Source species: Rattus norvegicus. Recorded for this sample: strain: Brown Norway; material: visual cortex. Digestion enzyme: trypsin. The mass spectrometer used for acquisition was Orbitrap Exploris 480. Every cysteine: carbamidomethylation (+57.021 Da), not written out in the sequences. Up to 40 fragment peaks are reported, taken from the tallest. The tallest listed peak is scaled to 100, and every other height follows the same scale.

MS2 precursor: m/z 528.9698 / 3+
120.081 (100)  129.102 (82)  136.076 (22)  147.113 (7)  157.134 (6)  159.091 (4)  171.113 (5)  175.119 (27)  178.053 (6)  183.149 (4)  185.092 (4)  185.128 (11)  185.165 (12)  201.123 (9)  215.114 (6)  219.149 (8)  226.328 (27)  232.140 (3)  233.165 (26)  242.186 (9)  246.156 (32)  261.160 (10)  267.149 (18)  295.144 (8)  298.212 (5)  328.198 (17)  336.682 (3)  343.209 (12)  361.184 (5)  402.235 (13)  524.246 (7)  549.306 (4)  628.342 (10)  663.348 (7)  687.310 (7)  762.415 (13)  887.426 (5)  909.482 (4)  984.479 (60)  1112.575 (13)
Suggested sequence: LFVIKPSLYYDAR (very likely)
Molecular formula: C77H117N17O19 | Calculated monoisotopic mass: 1583.8712 Da | Error: +10.3 ppm | Intensity explained: 53% | Bonds covered: 9 of 12 | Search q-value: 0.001 | Order not shown by the fragments: L1-F2, V3-I4, S7-L8
Peaks accounted for: imm. F = 120.08 | imm. Y = 136.08 | y1 = 175.12 | internal PS = 185.09 | internal SL = 201.12 | a2 = 233.17 | internal IK = 242.19 | y2 = 246.16 | b2 = 261.16 | y3 = 361.18 | y4 = 524.25 | y5 = 687.31 | y7 = 887.43 | y8 = 984.48 | y9 = 1112.58